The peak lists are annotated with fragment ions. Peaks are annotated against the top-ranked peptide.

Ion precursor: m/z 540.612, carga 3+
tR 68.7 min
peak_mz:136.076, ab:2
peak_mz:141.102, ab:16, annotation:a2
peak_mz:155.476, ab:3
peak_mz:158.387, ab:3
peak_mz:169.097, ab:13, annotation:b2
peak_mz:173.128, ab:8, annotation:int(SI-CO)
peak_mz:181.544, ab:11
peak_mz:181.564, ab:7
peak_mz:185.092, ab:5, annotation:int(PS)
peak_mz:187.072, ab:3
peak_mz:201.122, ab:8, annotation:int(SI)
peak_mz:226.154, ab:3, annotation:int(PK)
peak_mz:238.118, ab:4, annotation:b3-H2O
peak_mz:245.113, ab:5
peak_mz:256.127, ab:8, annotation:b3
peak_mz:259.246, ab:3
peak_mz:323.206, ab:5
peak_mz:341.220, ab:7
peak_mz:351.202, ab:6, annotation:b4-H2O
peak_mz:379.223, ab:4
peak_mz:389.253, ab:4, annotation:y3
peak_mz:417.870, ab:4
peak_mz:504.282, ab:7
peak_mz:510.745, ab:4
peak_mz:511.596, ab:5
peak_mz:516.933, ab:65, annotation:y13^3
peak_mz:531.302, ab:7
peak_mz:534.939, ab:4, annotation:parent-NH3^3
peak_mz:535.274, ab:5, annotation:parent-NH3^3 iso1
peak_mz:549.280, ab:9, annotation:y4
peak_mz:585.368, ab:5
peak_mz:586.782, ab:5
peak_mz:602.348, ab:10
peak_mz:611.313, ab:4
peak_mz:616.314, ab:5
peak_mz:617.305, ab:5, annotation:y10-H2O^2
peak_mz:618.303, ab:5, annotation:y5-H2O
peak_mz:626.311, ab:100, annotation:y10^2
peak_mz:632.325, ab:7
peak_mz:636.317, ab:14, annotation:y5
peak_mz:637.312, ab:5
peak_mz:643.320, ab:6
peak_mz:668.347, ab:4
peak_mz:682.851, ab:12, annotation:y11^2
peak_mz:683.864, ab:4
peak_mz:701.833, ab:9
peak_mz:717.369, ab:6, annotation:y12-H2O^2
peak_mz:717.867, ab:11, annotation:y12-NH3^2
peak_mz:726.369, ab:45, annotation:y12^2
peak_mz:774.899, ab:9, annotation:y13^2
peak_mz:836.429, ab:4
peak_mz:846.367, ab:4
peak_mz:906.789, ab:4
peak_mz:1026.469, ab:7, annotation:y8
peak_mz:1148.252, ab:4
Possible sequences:
1) APSIPKENFSC[+57.0215]LTR: 99%
Mods: carbamidomethylation on C11
Chemical formula: C70H114N20O22S
Theoretical neutral mass: 1618.8137 Da
Cleavages seen: 8 of 13
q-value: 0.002
Protein: Malate dehydrogenase, cytoplasmic (Mdh1, P14152)
Protein positions: 144-157
Neutral mass: 1618.814 Da
Cleavage: one end was not made by the enzyme

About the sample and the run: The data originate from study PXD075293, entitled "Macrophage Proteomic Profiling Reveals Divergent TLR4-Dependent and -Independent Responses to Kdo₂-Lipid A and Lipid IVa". Sample from Mus musculus. The sample: strain: immortalized bone-marrow-derived macrophages (iBMDM); material: cells; genotype: AOAH knockout; treatment: Pam3CSK4 priming then transfected Kdo2-lipid A (double stimulation); time: 6 h priming then 24 h transfection. enzyme=trypsin. The measurements used LTQ Orbitrap Elite as the mass spectrometer and HCD for fragmentation.